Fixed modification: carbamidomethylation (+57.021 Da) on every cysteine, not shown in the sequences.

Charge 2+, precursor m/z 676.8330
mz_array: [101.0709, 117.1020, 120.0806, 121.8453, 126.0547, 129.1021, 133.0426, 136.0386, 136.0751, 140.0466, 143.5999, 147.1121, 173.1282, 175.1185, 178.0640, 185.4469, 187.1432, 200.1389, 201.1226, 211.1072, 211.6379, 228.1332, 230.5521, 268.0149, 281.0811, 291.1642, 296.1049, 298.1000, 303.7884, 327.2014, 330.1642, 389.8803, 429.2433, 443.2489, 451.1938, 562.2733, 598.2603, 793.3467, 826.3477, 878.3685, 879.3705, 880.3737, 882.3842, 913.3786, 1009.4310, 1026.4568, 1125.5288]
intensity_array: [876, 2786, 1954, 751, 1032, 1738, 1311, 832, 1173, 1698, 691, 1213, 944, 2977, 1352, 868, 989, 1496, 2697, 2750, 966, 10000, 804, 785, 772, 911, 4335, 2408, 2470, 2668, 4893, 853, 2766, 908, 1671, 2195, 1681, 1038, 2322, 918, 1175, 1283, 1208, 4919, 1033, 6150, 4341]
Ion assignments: 147.1121 y1 +K | 291.1642 y3 +SG | 451.1938 y4 +C | 598.2603 y5 +F | 826.3477 y7 +NN | 913.3786 y8 +S | 1026.4568 y9 +I | 1125.5288 y10 +V | 228.1332 b2 +VQ | 327.2014 b3 +V | 129.1021 y1-18 | 1009.4310 y9-17 | 211.1072 b2-17 | 200.1389 a2 | 173.1282 int IS-28 | 201.1226 int IS | 101.0709 imm. Q | 120.0806 imm. F | 133.0426 imm. C(cam)
Proposed peptide: VQVISNNFCSGK (almost certain)
Modifications: only the fixed ones
Elemental formula: C57H93N17O19S
Theoretical neutral mass: 1351.6554 Da
Precursor error: -2.9 ppm
Share of listed intensity explained: 53%
Backbone bonds with an ion: 8 of 11
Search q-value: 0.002
Residues whose order the peaks leave open: V1-Q2, S10-G11

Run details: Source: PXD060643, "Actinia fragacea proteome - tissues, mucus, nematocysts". Source species: Actinia fragacea. Peptides were generated by digestion with trypsin. Peptides were fragmented with HCD and the spectra were recorded on Q Exactive HF.